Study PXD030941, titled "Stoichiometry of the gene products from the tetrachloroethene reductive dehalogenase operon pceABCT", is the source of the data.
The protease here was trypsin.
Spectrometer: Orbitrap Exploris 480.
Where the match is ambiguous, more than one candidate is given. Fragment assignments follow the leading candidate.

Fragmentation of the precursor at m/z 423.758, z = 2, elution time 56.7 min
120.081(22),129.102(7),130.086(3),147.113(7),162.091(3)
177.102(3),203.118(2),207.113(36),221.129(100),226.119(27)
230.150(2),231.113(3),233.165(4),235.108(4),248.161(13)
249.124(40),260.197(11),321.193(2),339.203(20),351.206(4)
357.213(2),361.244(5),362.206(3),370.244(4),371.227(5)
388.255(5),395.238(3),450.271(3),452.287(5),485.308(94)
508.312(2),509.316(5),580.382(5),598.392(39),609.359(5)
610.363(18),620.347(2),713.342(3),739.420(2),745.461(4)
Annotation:
147.11,y(1) +K
260.20,y(2) +I
388.26,y(3) +Q
485.31,y(4) +P
598.39,y(5) +I
745.46,y(6) +F
249.12,b(2) +TF
362.21,b(3) +I
129.10,y(1)-H2O
130.09,y(1)-NH3
370.24,y(3)-H2O
371.23,y(3)-NH3
231.11,b(2)-H2O
221.13,a(2)
226.12,internal PQ
339.20,internal IPQ
452.29,internal IPQI
120.08,Imm-F
Match: TFIPQIK
Estimated confidence: near certain, 99%
Other possibilities: none
Modified residues: none | Formula: C41H67N9O10 | Calculated mass: 845.5011 Da | Measured neutral mass: 845.501 Da